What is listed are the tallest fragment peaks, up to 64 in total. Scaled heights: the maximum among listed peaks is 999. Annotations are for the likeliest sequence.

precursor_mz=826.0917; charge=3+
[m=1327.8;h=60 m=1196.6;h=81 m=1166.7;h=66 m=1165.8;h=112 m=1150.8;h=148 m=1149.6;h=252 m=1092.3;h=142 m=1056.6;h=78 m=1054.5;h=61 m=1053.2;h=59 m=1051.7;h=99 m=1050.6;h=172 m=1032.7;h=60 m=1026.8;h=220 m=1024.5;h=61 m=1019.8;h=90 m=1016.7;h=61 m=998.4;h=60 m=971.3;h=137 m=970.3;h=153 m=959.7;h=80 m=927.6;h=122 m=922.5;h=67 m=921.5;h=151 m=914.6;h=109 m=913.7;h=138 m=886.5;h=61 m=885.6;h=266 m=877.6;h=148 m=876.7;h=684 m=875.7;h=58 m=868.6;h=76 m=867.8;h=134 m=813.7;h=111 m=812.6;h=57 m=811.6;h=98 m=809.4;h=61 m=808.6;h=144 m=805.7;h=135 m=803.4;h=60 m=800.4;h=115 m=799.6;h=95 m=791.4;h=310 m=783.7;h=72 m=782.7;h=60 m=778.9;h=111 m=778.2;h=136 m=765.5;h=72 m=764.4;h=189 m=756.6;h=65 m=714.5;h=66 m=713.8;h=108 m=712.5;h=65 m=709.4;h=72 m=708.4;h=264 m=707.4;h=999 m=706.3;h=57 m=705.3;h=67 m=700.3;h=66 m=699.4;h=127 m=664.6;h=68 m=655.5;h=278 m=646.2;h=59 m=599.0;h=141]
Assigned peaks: 599.0 -> b11-H2O^2; 655.5 -> b12-H2O^2; 699.4 -> b6; 700.3 -> b6 M+1; 707.4 -> y6; 708.4 -> y6 M+1; 713.8 -> b13^2; 778.9 -> b14^2; 803.4 -> y7-NH3; 876.7 -> b16-H2O^2; 885.6 -> b16^2; 921.5 -> y8; 922.5 -> y8 M+1; 927.6 -> b8; 1026.8 -> b19^2; 1050.6 -> y9; 1051.7 -> y9 M+1; 1053.2 -> y19^2; 1056.6 -> b9; 1092.3 -> b20^2; 1149.6 -> y10; 1150.8 -> y10 M+1; 1165.8 -> b21^2 or y21-H2O^2; 1196.6 -> b11-H2O; 1327.8 -> b12
Matches:
#1 [Carbamidomethyl]-AKDDVIEVEGTIVETLPNAMFK (prob. 30%)
#2 AKD[Carbamidomethyl]DVIEVEGTIVETLPNAMFK (prob. 15%)
#3 AKDD[Carbamidomethyl]VIEVEGTIVETLPNAMFK (prob. 15%)
Neutral mass: 2475.253 Da

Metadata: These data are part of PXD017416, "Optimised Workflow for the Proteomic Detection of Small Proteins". Sample source (organism): Bacillus subtilis subsp. subtilis str. 168. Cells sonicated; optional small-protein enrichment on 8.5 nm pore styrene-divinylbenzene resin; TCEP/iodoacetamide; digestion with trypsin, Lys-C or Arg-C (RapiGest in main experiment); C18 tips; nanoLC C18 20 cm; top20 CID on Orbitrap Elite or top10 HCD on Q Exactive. Recorded for this sample: strain: 168 trp+; material: cells (intracellular proteins); extract: Lys-C digest; method: LTQ Orbitrap Elite, CID. For digestion, trypsin was used. For these spectra the fragmentation method was CID. MS2 resolution: low (0.5 m/z tolerance).